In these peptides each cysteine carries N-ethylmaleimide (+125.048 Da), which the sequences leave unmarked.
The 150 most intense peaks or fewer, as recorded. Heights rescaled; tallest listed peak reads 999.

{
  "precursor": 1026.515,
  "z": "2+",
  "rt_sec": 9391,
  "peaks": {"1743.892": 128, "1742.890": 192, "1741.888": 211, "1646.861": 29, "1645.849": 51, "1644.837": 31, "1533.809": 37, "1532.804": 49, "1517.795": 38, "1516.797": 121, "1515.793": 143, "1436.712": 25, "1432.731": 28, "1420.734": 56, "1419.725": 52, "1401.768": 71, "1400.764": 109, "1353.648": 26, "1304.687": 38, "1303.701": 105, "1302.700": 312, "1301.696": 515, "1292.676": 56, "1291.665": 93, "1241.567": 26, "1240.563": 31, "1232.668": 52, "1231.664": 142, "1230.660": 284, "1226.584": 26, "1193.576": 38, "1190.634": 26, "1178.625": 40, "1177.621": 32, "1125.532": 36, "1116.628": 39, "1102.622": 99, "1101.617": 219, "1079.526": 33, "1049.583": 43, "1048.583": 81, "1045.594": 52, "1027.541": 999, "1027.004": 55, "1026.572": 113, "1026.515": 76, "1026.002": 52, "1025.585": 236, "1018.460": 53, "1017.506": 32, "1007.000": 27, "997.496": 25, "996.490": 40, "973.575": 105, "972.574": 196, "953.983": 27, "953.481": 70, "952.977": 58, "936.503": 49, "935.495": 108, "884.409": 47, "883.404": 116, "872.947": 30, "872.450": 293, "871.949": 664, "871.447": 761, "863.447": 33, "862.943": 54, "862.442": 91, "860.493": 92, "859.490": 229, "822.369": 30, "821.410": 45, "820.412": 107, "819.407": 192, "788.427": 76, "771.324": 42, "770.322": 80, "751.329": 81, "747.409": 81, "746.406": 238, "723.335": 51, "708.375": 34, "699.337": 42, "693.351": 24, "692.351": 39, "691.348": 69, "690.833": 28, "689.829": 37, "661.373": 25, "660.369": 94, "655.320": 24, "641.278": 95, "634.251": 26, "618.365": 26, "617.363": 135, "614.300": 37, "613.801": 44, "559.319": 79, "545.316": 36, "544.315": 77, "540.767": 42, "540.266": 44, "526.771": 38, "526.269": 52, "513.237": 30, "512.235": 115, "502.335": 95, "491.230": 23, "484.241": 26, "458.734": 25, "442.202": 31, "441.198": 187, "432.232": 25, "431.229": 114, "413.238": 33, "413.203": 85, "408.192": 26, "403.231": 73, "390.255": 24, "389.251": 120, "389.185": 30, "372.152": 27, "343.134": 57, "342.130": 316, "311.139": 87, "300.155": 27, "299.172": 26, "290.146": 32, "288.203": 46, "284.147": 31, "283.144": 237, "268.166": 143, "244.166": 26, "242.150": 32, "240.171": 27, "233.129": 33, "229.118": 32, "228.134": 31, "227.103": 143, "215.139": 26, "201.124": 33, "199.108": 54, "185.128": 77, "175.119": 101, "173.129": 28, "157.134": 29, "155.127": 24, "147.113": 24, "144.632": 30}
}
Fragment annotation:
175.119,y_1 +R
288.203,y_2 +L
389.251,y_3 +T
502.335,y_4 +I
617.363,y_5 +D
746.406,y_6 +Q(+0.98)
859.490,y_7 +I
972.574,y_8 +L
1101.617,y_9 +E
1230.660,y_10 +E
1301.696,y_11 +A
1400.764,y_12 +V
1515.793,y_13 +D
1644.837,y_14 +E
1741.888,y_15 +P
871.447,y_15++
952.977,y_16++ +Y
311.139,b_2 +FY
408.192,b_3 +P
751.329,b_6 +EDV
822.369,b_7 +A
862.442,y_15-H2O++
634.251,b_5-H2O
283.144,a_2
723.335,a_6
1017.506,precursor-H2O++
1026.515,precursor++
199.108,internal PE-CO
201.124,internal DI-CO
215.139,internal IT
227.103,internal PE
229.118,internal DI
300.155,internal VAE
342.130,internal PED
441.198,internal PEDV
512.235,internal PEDVA
641.278,internal PEDVAE
284.147,a_2 iso1
343.134,internal PED iso1
390.255,y_3 iso1
442.202,internal PEDV iso1
513.237,internal PEDVA iso1
618.365,y_5 iso1
747.409,y_6 iso1
860.493,y_7 iso1
862.943,y_15-H2O++ iso1
863.447,y_15-H2O++ iso2
871.949,y_15++ iso1
872.450,y_15++ iso2
872.947,y_15++ iso3
953.481,y_16++ iso1
953.983,y_16++ iso2
973.575,y_8 iso1
1102.622,y_9 iso1
1231.664,y_10 iso1
1232.668,y_10 iso2
1302.700,y_11 iso1
1303.701,y_11 iso2
1401.768,y_12 iso1
1516.797,y_13 iso1
1517.795,y_13 iso2
1645.849,y_14 iso1
1646.861,y_14 iso2
1742.890,y_15 iso1
1743.892,y_15 iso2
Possible identities:
1. FYPEDVAEELIQ(+0.98)DITLR | 0.99
Modifications: deamidation on Q12
Formula: C93H142N20O32
Calculated mass: 2051.0099 Da
Explained intensity: 61%
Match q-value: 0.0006

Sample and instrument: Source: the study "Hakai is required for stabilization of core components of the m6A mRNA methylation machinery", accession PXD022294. The sample was obtained from Drosophila melanogaster. Sample conditions: strain: S2R+; material: cells; silac mix: Hakai knockdown (heavy) vs lacZ control knockdown (light), forward. The sample was digested using trypsin. For these measurements the instrument was Q Exactive Plus and fragmentation was done by HCD.